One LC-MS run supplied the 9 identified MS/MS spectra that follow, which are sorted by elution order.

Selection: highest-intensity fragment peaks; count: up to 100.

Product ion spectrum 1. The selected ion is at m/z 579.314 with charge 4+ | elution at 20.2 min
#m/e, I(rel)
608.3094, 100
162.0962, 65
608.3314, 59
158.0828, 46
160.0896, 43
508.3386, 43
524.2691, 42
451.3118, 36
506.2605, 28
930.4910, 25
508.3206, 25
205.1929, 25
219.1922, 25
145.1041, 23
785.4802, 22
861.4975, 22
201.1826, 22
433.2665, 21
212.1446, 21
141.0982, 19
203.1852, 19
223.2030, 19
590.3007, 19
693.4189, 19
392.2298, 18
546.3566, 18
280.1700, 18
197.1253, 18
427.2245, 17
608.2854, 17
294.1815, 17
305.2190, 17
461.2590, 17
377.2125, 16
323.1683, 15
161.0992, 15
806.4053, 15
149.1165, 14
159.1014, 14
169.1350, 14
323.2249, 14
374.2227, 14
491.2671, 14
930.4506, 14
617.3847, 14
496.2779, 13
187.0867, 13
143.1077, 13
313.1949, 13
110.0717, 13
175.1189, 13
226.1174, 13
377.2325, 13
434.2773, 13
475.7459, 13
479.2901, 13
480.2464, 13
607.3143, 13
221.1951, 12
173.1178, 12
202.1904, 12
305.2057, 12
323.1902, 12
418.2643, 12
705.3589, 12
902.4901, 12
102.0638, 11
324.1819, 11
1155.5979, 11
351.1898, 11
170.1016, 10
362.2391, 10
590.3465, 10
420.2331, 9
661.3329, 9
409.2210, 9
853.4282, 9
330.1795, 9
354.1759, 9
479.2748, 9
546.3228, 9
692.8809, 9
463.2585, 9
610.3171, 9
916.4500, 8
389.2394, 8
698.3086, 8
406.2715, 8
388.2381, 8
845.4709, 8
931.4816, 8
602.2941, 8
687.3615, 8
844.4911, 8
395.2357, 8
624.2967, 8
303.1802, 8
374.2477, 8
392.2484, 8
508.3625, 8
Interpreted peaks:
  451.3118 y1
  508.3386 y2
  693.4189 y4
  861.4975 y6
  692.8809 y11++
  392.2484 b1
  479.2748 b2
  608.3094 b3
  705.3589 b4
  930.4910 b6
  374.2227 y5-NH3++
  844.4911 y6-NH3
  845.4709 y14-NH3++
  461.2590 b2-H2O
  590.3007 b3-H2O
  687.3615 b4-H2O
  323.1683 int(PPQ)
  354.1759 int(PANA)
  524.2691 int(PPVTE)
Suggested sequence: [iTRAQ8plex]-SSEPPQPPVTEPANAGK[iTRAQ8plex] (prob. 99%)

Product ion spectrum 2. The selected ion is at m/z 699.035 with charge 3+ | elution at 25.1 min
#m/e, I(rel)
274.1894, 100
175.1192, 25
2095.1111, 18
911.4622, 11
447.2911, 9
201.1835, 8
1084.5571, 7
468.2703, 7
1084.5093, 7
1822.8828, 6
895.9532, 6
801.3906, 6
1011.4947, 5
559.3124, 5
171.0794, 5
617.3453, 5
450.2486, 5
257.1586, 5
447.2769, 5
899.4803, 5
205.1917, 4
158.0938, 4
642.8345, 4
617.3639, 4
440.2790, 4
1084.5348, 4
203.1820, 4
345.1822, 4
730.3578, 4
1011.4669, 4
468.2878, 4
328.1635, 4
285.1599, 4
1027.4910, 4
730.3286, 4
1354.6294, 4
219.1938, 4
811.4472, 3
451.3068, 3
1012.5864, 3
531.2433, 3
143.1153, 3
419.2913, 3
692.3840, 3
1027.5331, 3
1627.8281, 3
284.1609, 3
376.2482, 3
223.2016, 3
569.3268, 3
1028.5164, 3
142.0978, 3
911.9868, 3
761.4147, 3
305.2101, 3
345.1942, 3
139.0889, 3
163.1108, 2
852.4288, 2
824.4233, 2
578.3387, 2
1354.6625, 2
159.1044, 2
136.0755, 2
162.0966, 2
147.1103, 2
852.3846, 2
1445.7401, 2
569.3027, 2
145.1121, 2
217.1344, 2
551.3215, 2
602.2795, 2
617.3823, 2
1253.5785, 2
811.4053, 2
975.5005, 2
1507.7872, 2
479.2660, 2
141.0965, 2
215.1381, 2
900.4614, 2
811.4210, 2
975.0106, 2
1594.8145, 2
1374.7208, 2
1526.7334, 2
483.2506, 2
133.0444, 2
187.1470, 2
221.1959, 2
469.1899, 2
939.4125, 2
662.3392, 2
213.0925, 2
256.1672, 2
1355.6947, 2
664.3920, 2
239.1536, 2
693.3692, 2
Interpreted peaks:
  175.1192 y1
  274.1894 y2
  559.3124 y5
  1027.5331 y9
  642.8345 y11++
  1627.8281 y14
  468.2703 b1
  569.3268 b2
  811.4472 b4
  911.4622 b13++
  158.0938 y1-NH3
  257.1586 y2-NH3
  551.3215 b2-H2O
  664.3920 b3-H2O
  440.2790 a1
  693.3692 parent-NH3+++
  2095.1111 parent
  215.1381 int(TL)
  136.0755 imm. Y
  305.2101 tag ion
Suggested sequence: [iTRAQ8plex]-YTLETRPNQEGIDVR (prob. 99%)

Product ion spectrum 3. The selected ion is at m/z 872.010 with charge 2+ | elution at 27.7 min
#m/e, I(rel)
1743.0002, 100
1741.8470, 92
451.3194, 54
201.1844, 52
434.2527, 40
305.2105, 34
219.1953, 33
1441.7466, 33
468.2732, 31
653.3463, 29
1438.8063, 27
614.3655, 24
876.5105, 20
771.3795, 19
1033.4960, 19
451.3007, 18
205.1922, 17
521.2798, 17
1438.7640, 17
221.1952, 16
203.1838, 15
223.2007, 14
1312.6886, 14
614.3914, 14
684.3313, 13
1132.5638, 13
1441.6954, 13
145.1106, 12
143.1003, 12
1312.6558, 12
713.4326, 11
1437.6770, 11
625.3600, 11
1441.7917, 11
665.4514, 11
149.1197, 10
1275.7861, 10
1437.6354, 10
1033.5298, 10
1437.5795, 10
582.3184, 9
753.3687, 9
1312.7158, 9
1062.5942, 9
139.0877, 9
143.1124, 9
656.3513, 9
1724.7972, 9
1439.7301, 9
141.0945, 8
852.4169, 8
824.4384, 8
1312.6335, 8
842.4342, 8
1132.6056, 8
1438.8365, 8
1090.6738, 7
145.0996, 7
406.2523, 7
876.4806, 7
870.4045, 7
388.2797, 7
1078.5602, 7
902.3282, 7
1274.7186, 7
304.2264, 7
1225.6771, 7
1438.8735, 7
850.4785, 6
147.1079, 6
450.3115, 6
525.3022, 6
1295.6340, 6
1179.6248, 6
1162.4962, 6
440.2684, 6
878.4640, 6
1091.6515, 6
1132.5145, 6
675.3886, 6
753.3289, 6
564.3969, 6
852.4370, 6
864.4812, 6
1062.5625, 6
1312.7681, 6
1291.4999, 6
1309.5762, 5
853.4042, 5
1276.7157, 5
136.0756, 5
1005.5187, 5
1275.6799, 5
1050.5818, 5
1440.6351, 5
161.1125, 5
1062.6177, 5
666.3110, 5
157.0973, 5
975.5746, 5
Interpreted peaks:
  451.3194 y1
  564.3969 y2
  665.4514 y3
  1090.6738 y7
  468.2732 b1
  525.3022 b2
  582.3184 b3
  653.3463 b4
  878.4640 b6
  1179.6248 b9
  1274.7186 b10-H2O
  1275.6799 b10-NH3
  625.3600 a4
  136.0756 imm. Y
  305.2105 tag ion
Suggested sequence: [iTRAQ8plex]-YGGAPQSLTLK[iTRAQ8plex] (prob. 90%)

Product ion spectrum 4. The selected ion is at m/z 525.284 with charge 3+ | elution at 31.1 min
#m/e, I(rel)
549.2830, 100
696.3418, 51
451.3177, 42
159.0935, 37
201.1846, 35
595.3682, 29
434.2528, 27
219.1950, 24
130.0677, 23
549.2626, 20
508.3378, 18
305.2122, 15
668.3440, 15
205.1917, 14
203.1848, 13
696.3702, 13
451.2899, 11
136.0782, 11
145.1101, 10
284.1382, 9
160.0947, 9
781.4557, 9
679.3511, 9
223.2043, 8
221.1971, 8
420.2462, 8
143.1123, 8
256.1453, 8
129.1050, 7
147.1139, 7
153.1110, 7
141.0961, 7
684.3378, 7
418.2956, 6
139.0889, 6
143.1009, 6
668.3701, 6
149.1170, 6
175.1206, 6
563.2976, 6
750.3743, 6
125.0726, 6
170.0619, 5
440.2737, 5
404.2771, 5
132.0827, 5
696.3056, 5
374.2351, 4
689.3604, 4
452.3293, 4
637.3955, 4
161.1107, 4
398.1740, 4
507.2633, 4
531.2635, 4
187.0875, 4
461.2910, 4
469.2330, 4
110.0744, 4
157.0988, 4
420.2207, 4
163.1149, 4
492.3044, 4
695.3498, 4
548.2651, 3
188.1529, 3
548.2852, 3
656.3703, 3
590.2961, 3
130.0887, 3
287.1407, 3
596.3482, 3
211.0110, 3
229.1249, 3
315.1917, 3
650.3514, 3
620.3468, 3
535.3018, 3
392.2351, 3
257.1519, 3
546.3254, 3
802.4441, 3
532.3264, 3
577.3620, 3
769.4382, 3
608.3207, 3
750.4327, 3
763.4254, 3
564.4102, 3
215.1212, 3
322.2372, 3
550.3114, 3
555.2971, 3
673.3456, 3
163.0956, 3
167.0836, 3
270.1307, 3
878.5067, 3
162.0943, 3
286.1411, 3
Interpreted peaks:
  451.3177 y1
  508.3378 y2
  595.3682 y3
  781.4557 y4
  878.5067 y5
  434.2528 b1
  549.2830 b2
  696.3418 b3
  577.3620 y3-H2O
  763.4254 y4-H2O
  531.2635 b2-H2O
  668.3440 a3
  159.0935 imm. W
  305.2122 tag ion
  160.0947 imm. W isotope
Suggested sequence: [iTRAQ8plex]-EDFPWSGK[iTRAQ8plex] (prob. 99%)

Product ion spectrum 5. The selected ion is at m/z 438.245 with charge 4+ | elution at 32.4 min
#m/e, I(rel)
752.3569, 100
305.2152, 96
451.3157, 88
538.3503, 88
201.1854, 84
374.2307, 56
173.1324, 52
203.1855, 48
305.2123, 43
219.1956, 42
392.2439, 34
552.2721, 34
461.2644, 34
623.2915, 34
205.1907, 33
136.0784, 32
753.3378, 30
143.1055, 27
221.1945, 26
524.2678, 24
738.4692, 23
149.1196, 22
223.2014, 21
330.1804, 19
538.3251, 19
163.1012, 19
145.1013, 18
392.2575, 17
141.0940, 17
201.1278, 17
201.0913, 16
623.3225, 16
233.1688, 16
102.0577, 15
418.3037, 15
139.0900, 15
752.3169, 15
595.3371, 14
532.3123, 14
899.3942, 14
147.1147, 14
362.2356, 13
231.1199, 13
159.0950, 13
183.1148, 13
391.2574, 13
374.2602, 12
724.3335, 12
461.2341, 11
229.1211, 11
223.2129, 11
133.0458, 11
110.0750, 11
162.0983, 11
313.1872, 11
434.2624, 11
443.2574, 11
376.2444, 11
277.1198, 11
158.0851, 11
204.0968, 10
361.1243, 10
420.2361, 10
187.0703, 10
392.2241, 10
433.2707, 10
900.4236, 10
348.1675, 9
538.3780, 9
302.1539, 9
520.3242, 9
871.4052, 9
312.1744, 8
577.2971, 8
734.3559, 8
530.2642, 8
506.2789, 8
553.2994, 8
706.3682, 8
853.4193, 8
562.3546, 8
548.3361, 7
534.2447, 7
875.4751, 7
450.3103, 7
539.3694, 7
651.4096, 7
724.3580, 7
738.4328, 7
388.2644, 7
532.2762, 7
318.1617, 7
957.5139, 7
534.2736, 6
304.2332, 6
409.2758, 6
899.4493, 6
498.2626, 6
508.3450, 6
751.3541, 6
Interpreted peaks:
  451.3157 y1
  538.3503 y2
  738.4692 y4
  392.2439 b1
  552.2721 b2
  623.3225 b3
  752.3569 b4
  534.2736 b2-H2O
  734.3559 b4-H2O
  724.3580 a4
  305.2123 tag ion
Suggested sequence: [iTRAQ8plex]-SC[Carbamidomethyl]AEFLSLSK[iTRAQ8plex] (prob. 99%)

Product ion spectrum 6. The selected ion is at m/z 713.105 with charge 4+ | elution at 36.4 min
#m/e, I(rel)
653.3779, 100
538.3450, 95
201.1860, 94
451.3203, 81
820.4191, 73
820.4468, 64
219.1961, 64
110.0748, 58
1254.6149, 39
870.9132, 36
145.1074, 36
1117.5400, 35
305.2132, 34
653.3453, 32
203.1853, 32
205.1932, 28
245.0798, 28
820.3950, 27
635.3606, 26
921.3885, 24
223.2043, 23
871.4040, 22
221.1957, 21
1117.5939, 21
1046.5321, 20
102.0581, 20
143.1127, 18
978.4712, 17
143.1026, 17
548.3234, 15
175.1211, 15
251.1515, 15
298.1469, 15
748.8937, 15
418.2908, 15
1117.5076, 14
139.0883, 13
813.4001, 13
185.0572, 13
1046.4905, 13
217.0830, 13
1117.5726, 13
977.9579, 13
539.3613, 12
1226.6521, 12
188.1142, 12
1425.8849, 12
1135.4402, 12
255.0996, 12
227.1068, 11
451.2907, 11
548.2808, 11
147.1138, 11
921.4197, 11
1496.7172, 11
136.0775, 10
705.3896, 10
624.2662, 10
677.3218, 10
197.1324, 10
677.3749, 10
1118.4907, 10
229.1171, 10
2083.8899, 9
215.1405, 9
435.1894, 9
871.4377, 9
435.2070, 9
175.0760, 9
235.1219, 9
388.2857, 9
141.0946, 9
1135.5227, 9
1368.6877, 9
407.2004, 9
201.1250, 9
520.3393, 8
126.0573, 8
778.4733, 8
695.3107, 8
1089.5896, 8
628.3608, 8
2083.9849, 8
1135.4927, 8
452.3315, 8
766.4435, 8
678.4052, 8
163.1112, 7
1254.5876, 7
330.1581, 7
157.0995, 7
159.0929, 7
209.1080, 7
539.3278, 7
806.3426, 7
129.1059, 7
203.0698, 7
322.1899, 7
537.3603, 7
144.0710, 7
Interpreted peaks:
  451.3203 y1
  538.3450 y2
  653.3779 y3
  677.3218 y15+++
  820.4468 b4
  1046.5321 b6
  1117.5726 b7
  1254.6149 b8
  748.8937 b10++
  813.4001 b11++
  870.9132 b12++
  977.9579 b14++
  2083.9849 b15
  520.3393 y2-H2O
  635.3606 y3-H2O
  255.0996 b2-H2O
  322.1899 int(AHL)
  548.2808 int(PEAHL)
  677.3749 int(EK[iTRAQ8plex]D)
  305.2132 tag ion
Suggested sequence: [Acetyl]-TEK[iTRAQ8plex]DPEAHLEEDVDELDSK[iTRAQ8plex] (prob. 99%)

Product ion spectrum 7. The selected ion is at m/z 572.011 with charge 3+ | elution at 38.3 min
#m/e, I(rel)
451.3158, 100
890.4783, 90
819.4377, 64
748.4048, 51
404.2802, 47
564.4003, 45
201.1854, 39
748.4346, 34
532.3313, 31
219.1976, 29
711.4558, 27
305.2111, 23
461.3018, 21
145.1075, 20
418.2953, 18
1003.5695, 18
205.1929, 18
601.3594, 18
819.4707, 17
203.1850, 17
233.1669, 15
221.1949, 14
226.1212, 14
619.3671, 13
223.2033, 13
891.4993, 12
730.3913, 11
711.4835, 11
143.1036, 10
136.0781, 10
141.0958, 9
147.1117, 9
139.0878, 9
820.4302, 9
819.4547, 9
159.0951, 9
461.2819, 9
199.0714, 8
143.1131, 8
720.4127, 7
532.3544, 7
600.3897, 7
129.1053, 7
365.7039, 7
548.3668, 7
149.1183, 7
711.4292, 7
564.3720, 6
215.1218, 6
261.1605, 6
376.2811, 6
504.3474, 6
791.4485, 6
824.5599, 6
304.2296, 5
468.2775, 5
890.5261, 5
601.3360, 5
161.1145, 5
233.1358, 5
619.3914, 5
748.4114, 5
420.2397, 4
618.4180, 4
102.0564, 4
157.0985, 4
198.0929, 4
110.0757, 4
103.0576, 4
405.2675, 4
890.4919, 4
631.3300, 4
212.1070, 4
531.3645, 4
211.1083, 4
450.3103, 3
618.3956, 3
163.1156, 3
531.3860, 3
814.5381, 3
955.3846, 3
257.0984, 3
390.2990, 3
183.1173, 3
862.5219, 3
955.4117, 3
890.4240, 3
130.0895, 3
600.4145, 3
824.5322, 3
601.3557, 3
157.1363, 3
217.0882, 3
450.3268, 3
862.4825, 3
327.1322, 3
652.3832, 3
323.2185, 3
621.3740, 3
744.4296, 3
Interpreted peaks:
  451.3158 y1
  564.4003 y2
  711.4835 y3
  824.5599 y4
  404.2802 b1
  461.3018 b2
  532.3313 b3
  619.3671 b4
  748.4114 b5
  819.4547 b6
  890.4919 b7
  1003.5695 b8
  601.3594 b4-H2O
  730.3913 b5-H2O
  376.2811 a1
  504.3474 a3
  720.4127 a5
  305.2111 tag ion
Suggested sequence: [iTRAQ8plex]-VGASEAALFLK[iTRAQ8plex] (prob. 99%)

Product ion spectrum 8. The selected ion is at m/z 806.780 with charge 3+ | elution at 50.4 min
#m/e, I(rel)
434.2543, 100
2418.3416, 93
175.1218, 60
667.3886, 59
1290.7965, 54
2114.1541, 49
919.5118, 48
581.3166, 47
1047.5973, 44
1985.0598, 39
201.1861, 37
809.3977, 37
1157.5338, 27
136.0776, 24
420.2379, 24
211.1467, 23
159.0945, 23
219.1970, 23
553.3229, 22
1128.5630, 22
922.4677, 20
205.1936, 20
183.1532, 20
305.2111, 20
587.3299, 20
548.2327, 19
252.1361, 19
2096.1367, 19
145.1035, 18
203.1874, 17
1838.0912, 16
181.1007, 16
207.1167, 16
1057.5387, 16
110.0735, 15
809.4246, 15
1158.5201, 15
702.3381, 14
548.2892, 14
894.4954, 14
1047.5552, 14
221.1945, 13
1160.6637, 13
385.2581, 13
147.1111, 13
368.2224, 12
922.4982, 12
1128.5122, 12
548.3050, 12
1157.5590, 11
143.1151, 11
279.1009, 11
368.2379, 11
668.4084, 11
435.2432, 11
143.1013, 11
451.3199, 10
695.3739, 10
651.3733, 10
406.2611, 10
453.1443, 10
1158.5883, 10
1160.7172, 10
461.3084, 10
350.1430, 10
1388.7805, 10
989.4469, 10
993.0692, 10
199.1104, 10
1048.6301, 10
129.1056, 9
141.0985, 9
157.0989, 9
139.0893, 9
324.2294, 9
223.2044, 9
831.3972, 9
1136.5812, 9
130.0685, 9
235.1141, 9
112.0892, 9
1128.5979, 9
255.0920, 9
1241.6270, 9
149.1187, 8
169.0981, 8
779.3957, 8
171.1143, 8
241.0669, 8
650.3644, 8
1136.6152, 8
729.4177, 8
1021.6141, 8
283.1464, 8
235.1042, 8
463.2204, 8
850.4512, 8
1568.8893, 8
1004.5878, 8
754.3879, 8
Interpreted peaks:
  175.1218 y1
  385.2581 y3
  667.3886 y6
  1290.7965 y12
  1568.8893 y14
  919.5118 y17++
  1985.0598 y18
  993.0692 y18++
  434.2543 b1
  581.3166 b2
  850.4512 b5
  1128.5630 b7
  1241.6270 b8
  368.2224 y3-NH3
  650.3644 y6-NH3
  1047.5973 y10-NH3
  1388.7805 y13-NH3
  2114.1541 b17-NH3
  406.2611 a1
  553.3229 a2
  2418.3416 parent
  463.2204 int(AYDL)
  548.2327 int(PTAYD)
  136.0776 imm. Y
  305.2111 tag ion
Suggested sequence: [iTRAQ8plex]-EFPTAYDLLGALRPGQPLR (prob. 90%)

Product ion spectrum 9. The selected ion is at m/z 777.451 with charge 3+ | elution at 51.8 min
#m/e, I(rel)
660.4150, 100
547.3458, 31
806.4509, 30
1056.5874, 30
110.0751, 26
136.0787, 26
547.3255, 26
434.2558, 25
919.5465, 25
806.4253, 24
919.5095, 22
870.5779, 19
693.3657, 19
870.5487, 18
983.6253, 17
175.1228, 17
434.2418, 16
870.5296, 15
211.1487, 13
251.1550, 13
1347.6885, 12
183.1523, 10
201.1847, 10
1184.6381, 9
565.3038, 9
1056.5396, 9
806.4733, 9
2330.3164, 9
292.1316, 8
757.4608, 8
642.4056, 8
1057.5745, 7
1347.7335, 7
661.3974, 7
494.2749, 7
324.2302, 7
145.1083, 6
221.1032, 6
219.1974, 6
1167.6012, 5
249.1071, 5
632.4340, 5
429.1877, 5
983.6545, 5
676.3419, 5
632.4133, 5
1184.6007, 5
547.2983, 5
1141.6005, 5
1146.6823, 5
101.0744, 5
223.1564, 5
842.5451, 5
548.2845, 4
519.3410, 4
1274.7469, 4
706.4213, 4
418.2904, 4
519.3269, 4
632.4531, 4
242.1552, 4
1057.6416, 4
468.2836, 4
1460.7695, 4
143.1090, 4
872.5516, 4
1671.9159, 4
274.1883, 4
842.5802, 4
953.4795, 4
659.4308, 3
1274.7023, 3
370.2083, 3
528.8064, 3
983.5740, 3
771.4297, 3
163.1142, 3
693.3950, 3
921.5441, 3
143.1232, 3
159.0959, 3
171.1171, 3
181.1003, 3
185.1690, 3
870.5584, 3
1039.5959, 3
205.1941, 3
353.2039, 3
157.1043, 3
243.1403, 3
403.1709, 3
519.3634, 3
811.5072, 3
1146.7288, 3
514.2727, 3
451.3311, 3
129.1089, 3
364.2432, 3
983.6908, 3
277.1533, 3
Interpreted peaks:
  274.1883 y2
  494.2749 y4
  565.3038 y5
  693.3657 y6
  806.4509 y7
  919.5465 y8
  1056.5874 y9
  528.8064 y9++
  1184.6381 y10
  1347.7335 y11
  434.2558 b1
  547.3458 b2
  660.4150 b3
  870.5584 b5
  983.6545 b6
  1146.7288 b7
  1274.7469 b8
  706.4213 b9++
  548.2845 y5-NH3
  676.3419 y6-NH3
  642.4056 b3-H2O
  519.3410 a2
  632.4340 a3
  292.1316 int(AGY)
  324.2302 int(LLP)
  370.2083 int(LQAG)
  429.1877 int(YQH)
Suggested sequence: [iTRAQ8plex]-ELLPLIYQHLLQAGYVR (prob. 99%)

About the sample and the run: Source species: Felis catus. Protease: trypsin. Acquisition instrument: TripleTOF 5600.